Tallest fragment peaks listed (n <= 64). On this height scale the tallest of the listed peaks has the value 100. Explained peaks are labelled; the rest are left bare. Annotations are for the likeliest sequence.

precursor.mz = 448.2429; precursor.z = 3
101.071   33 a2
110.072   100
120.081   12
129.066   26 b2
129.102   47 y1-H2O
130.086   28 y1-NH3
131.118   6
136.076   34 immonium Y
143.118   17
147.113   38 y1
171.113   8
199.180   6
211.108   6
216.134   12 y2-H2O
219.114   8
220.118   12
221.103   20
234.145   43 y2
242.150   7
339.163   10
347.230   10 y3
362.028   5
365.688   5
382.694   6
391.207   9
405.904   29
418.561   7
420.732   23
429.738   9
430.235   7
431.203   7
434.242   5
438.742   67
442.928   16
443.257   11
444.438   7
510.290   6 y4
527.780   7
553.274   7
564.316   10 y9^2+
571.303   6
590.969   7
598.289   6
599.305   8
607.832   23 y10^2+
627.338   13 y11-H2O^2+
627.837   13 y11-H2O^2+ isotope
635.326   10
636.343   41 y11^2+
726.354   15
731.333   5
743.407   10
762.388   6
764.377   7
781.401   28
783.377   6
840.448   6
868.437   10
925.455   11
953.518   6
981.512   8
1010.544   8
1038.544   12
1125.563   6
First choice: AGSGLRQYYLSK (99%)
Theoretical neutral mass: 1341.7041 Da | Cleavages seen: 7 of 11 | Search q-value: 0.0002 | Species: Mus musculus

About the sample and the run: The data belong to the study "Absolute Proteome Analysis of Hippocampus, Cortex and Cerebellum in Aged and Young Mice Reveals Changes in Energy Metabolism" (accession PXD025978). This one is from Mus musculus. Recorded for this sample: strain: C57BL/10J; extract: SDS lysate, MED FASP LysC and trypsin digest. Protein digestion was performed with trypsin. The instrument was Q Exactive HF, and the fragmentation method was HCD.